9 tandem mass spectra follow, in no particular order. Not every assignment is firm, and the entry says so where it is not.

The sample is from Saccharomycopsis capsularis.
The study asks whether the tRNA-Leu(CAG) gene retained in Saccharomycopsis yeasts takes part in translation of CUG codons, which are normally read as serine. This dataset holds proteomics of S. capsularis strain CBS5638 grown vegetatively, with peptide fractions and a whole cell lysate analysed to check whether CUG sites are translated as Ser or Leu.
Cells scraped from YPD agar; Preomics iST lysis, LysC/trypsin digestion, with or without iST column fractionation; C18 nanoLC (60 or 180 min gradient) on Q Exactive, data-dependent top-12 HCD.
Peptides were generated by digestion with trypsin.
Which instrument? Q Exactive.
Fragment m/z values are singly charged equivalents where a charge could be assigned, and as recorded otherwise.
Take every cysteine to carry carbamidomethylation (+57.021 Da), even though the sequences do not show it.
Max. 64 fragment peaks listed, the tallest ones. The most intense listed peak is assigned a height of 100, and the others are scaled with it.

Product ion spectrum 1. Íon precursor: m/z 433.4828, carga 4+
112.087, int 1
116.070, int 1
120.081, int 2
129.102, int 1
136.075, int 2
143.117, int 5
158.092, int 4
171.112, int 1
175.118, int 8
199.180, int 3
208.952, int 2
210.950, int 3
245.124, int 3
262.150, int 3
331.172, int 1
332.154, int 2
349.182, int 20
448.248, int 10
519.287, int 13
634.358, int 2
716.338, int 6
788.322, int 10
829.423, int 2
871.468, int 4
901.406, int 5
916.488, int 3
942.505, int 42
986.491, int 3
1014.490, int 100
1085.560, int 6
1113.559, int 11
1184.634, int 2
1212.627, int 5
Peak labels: 175.118: y1 +R; 262.150: y2 +S; 349.182: y3 +S; 448.248: y4 +V; 519.287: y5 +A; 1014.490: b10; 1113.559: b11 +V; 1212.627: b12 +V; 158.092: y1-NH3; 245.124: y2-NH3; 331.172: y3-H2O; 332.154: y3-NH3; 199.180: a2; 986.491: a10; 1085.560: a11; 1184.634: a12; 143.117: int. VA-CO; 171.112: int. VA; 112.087: immonium R-NH3
Interpretation: IIAAIPNPADVVAVSSR plus a calcium ion in place of two protons (+37.947 Da), site not determined (confidence 0.40); else another sequence or form (confidence 0.60)

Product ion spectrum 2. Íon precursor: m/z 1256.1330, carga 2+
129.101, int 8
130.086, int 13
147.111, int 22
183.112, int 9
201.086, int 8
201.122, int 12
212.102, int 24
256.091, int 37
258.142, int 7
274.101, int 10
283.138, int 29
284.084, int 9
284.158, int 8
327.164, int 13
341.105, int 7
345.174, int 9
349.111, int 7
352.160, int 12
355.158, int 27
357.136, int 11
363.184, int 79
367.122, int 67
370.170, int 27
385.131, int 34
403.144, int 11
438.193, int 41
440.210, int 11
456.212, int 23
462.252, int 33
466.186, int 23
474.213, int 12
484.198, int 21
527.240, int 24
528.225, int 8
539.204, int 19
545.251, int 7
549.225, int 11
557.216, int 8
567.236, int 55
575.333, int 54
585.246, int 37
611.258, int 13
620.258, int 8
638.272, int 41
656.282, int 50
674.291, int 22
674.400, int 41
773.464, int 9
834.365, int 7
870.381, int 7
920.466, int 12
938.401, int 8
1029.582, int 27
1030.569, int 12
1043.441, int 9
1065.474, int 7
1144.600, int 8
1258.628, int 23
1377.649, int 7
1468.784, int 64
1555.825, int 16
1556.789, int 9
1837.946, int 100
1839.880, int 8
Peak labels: 147.111: y1 +K; 363.184: y3 +SE; 462.252: y4 +V; 575.333: y5 +L; 674.400: y6 +V; 773.464: y7 +V; 1029.582: y11; 1144.600: y12 +D; 1468.784: y15 +PIN; 1555.825: y16 +S; 1837.946: y19 +PNA; 403.144: b4; 674.291: b7 +VTA; 1043.441: b11; 129.101: y1-H2O; 130.086: y1-NH3; 258.142: y2-H2O; 345.174: y3-H2O; 284.084: b3-H2O; 385.131: b4-H2O; 484.198: b5-H2O; 585.246: b6-H2O; 656.282: b7-H2O; 938.401: b10-H2O; 274.101: a3; 183.112: int. TV-H2O; 201.122: int. TV; 212.102: int. PN; 283.138: int. APN; 370.170: int. PNAS; 440.210: int. PIND
Interpretation: EN(deam)GTVTAPNASPINDGGAAVVLVSEK (confidence 0.85); else another sequence or form (confidence 0.15)
PTMs: deamidation on N2
Calculated mass: 2510.2500 Da
Bonds covered: 12 of 25
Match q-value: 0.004

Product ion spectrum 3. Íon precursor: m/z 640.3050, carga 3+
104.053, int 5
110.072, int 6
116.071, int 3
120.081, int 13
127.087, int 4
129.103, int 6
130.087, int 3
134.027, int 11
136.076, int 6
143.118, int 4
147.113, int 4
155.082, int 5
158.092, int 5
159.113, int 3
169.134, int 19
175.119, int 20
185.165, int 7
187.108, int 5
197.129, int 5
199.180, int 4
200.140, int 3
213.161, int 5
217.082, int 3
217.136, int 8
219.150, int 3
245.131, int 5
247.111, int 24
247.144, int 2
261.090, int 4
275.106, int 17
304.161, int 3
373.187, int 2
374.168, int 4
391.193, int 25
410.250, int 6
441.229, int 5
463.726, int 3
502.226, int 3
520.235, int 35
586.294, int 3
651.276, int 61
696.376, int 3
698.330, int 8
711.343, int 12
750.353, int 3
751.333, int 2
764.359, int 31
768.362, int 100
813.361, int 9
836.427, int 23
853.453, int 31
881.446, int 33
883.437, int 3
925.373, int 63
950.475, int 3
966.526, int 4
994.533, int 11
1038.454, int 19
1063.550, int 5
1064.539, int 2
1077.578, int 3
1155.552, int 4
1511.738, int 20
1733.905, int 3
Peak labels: none
Interpretation: unassigned

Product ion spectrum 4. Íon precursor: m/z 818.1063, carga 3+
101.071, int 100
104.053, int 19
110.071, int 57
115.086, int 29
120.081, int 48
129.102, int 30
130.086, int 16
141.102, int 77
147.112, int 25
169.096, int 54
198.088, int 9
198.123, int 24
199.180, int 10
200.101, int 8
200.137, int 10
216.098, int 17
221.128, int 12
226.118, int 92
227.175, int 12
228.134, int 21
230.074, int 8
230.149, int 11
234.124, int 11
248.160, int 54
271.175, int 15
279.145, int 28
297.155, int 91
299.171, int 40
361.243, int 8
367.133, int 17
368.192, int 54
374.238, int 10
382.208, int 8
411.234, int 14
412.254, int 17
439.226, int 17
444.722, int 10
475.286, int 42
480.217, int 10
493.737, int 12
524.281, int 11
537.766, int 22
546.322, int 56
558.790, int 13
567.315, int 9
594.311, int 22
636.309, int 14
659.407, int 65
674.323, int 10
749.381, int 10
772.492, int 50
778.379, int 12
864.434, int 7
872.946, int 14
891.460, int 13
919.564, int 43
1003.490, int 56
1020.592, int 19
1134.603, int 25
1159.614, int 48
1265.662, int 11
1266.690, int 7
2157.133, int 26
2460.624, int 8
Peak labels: none
Interpretation: no confident match

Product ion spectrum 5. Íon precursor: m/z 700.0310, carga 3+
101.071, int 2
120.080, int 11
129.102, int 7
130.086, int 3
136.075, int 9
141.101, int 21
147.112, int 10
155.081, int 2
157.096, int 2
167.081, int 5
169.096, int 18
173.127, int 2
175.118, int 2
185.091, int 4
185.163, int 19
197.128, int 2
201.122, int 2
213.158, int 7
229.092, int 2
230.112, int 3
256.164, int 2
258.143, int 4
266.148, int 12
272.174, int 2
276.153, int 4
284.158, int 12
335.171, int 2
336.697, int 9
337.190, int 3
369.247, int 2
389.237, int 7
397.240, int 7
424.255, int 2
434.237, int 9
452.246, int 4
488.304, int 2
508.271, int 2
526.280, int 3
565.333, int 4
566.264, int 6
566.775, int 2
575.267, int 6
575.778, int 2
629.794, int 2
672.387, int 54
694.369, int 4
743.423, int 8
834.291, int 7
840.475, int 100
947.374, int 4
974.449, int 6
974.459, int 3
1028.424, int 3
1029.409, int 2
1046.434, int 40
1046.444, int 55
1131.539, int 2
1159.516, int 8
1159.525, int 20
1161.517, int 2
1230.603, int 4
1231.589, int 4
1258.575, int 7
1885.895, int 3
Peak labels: 147.112: y1 +K; 276.153: y2 +E; 389.237: y3 +I; 488.304: y4 +V; 672.387: y6 +PS; 336.697: y6++; 743.423: y7 +A; 840.475: y8 +P; 213.158: b2 +VL; 1046.444: b9; 1159.525: b10 +L; 129.102: y1-H2O; 130.086: y1-NH3; 258.143: y2-H2O; 185.163: a2; 1131.539: a10; 141.101: int. PA-CO; 157.096: int. PS-CO; 167.081: int. PS-H2O; 169.096: int. PA; 185.091: int. PS; 197.128: int. VP; 229.092: int. NN; 266.148: int. PAP; 284.158: int. PSV; 397.240: int. PSVI; 452.246: int. PAPSV; 526.280: int. PSVIE; 565.333: int. PAPSVI; 120.080: immonium F; 136.075: immonium Y
Interpretation: VLNNAFSYDLVPAPSVIEK, carrying a sodium ion in place of a proton (+21.982 Da) at an undetermined site (confidence 0.90)

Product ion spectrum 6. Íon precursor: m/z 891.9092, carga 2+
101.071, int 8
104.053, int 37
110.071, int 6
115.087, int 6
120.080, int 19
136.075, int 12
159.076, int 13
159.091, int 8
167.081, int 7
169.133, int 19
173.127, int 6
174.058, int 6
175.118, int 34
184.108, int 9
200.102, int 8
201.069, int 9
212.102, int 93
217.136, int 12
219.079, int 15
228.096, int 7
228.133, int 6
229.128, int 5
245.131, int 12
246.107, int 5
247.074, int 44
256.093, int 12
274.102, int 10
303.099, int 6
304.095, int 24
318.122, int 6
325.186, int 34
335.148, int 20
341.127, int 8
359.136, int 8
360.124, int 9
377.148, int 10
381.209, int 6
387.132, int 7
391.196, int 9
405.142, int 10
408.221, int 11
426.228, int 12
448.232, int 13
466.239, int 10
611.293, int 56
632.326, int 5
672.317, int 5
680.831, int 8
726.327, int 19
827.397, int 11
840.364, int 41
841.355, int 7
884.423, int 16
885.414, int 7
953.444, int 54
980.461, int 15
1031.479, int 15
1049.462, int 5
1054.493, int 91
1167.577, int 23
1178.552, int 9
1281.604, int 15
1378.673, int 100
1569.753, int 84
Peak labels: 175.118: y1 +R; 466.239: y3 +YQ; 827.397: y6 +PTY; 884.423: y7 +G; 1031.479: y8 +F; 1178.552: y9 +F; 245.131: b2 +LM; 611.293: y4-H2O; 217.136: a2; 101.071: immonium Q; 104.053: immonium M; 120.080: immonium F; 136.075: immonium Y
Interpretation: LMAQCFFGPTYYQR via the M+1 peak (confidence 0.80); else another sequence or form (confidence 0.20)

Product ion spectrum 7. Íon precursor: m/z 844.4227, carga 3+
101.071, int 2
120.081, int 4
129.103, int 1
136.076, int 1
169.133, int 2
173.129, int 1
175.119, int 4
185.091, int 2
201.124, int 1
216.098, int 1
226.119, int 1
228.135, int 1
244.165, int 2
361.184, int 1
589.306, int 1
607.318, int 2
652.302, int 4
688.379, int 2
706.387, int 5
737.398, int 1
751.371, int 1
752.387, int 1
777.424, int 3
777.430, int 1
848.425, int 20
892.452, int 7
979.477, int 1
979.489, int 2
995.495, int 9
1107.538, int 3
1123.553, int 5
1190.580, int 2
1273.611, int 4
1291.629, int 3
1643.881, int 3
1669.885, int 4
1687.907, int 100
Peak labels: 175.119: y1 +R; 361.184: y3 +GE; 652.302: y5 +YQ; 751.371: y6 +V; 848.425: y7 +P; 995.495: y8 +F; 1123.553: y9 +Q; 607.318: b5; 706.387: b6 +V; 777.424: b7 +A; 892.452: b8 +D; 979.489: b9 +S; 1107.538: b10 +Q; 589.306: b5-H2O; 688.379: b6-H2O; 1190.580: b11-H2O; 1291.629: b12-H2O; 101.071: immonium Q; 120.081: immonium F; 136.076: immonium Y
Interpretation: RTFTTVADSQTTVQFPVYQGER (confidence 0.99)
PTMs: none
Calculated mass: 2530.2452 Da
Bonds covered: 13 of 21
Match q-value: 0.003

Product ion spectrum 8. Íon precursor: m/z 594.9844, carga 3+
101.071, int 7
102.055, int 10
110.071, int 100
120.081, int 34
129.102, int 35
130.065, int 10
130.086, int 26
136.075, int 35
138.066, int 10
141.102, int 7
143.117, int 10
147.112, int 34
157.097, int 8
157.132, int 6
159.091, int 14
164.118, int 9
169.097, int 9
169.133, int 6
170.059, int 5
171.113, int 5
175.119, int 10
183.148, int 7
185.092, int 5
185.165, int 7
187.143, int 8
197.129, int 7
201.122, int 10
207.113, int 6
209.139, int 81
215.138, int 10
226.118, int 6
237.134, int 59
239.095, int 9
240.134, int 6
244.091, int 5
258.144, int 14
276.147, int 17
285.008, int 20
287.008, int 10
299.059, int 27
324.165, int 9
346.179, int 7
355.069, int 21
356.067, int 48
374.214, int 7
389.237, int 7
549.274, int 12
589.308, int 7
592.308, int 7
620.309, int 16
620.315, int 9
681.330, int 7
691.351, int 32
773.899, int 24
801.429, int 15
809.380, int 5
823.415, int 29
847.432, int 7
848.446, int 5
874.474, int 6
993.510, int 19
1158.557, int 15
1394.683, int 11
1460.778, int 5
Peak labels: 147.112: y1 +K; 389.237: y3 +IE; 823.415: y7; 993.510: y9 +GL; 773.899: y16++; 237.134: b2 +HV; 324.165: b3 +S; 549.274: b6 +PAG; 620.315: b7 +A; 691.351: b8 +A; 346.179: b8++; 847.432: b10 +VG; 1394.683: b15; 129.102: y1-H2O; 130.086: y1-NH3; 258.144: y2-H2O; 130.065: y2-NH3++; 209.139: a2; 589.308: precursor-NH3+++; 141.102: int. PA-CO; 143.117: int. AV-CO; 157.097: int. VG; 169.097: int. PA; 171.113: int. AV; 185.092: int. SP; 201.122: int. LS; 226.118: int. PAG; 102.055: immonium E; 110.071: immonium H
Interpretation: HVSPAGAAVGLPLSDIEK and a sodium ion in place of a proton (+21.982 Da), position not fixed by the fragments (confidence 0.90)

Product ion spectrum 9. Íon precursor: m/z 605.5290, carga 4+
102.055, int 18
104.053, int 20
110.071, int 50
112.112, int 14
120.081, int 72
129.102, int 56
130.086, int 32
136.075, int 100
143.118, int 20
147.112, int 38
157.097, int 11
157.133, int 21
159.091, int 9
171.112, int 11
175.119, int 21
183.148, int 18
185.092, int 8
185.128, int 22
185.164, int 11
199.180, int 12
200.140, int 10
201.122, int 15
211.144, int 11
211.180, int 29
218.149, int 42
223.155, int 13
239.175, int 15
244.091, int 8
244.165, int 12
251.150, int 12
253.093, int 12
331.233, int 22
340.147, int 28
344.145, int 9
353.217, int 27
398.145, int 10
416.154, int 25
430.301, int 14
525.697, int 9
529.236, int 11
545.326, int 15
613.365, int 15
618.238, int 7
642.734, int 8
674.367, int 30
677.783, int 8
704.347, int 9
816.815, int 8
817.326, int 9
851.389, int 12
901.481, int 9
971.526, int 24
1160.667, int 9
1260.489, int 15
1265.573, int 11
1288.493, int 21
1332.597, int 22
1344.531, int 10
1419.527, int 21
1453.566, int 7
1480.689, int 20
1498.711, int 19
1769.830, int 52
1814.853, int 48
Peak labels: 147.112: y1 +K; 218.149: y2 +A; 331.233: y3 +L; 430.301: y4 +V; 545.326: y5 +D; 674.367: y6 +E; 901.481: y9 +GGI; 416.154: b3 +YDH; 529.236: b4 +L; 1288.493: b10; 1419.527: b11 +M; 816.815: b14++ +VGG; 129.102: y1-H2O; 130.086: y1-NH3; 200.140: y2-H2O; 201.122: y2-NH3; 398.145: b3-H2O; 1260.489: a10; 143.118: int. GI-CO; 157.097: int. VG; 157.133: int. LA-CO; 171.112: int. GI; 183.148: int. LP-CO; 185.128: int. LA; 211.144: int. LP; 223.155: int. HL-CO; 251.150: int. HL; 253.093: int. DH; 344.145: int. EDV; 102.055: immonium E; 104.053: immonium M; 110.071: immonium H; 120.081: immonium F; 136.075: immonium Y
Interpretation: YDHLPENAFYMVGGIEDVLAK with a calcium ion in place of two protons (+37.947 Da); the site is not settled (confidence 0.90)